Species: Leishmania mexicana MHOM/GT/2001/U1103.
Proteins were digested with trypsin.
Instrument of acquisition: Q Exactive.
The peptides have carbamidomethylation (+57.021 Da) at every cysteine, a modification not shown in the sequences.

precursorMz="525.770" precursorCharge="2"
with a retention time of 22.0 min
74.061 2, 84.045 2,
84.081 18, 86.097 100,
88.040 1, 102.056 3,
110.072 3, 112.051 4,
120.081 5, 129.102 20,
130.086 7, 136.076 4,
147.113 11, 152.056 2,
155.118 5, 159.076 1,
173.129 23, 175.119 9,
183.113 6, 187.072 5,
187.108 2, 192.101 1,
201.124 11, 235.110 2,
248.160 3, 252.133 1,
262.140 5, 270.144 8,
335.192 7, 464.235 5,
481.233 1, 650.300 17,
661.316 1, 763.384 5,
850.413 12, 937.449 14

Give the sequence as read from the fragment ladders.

Precursor record: m/z 525.770 | charge 2+ | neutral mass 1049.525 Da.

y ladder as read from the C-terminus, with water plus a proton (19.018) as the base:
y1 147.113: +128.095 = K
y2 248.160: +101.047 = T
y3 335.192: +87.032 = S
y4 464.235: +129.043 = E
y? 650.300: +186.065 = a mass that would fit W, or A + D, or E + G
y? 763.384: +113.084 = L/I
y? 850.413: +87.029 = S
y? 937.449: +87.036 = S
The whole peptide (MH+) lies 113.08 above the last y ion, matching L/I

Sequence with mass gaps: LSSL{186.065}ESTK. I and L are not distinguished.

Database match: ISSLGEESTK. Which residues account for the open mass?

The gap of 186.065 is GE, calculated 186.064.
Peptide mass: 1049.524 Da (calculated).

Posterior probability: 99%
Fragment assignments: 74.061 is Imm-T, 84.045 is Imm-E-H2O, 84.081 is Imm-K-NH3, 86.097 is Imm-L/I, 102.056 is Imm-E, 129.102 is y1-H2O, 130.086 is y1-NH3, 147.113 is y1, 159.076 is internal GE-CO, 173.129 is a2, 183.113 is b2-H2O, 187.072 is internal GE, 201.124 is b2, 248.160 is y2, 270.144 is b3-H2O, 335.192 is y3, 464.235 is y4, 650.300 is y6, 763.384 is y7, 850.413 is y8, 937.449 is y9